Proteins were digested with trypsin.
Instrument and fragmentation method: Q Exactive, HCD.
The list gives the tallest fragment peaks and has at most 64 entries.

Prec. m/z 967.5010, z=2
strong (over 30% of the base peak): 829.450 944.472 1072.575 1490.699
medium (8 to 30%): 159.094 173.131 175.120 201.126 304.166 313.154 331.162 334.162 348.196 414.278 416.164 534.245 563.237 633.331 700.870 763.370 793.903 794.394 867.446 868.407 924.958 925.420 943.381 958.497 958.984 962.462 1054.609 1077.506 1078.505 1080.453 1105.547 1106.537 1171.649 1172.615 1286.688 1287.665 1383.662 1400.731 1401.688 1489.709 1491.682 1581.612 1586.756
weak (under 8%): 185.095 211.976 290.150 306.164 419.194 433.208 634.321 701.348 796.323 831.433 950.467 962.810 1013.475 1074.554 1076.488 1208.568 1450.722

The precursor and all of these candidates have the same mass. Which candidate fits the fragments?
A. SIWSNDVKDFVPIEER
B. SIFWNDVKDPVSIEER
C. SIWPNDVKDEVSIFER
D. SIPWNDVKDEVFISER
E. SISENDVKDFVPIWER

Candidate B: SIFWNDVKDPVSIEER.

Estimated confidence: 0.99
Assignments: 175.12 = y1, 304.17 = y2, 433.21 = y3, 633.33 = y5, 829.45 = y7, 944.47 = y8, 1072.58 = y9, 1171.65 = y10, 1286.69 = y11, 1400.73 = y12, 700.87 = y12^2, 793.90 = y13^2, 867.45 = y14^2, 201.13 = b2, 348.20 = b3, 1105.55 = b9, 173.13 = a2, 958.50 = p-18^2, 958.98 = p-17^2, 306.16 = internal FW-28, 334.16 = internal FW, 416.16 = internal WND, 159.09 = imm. W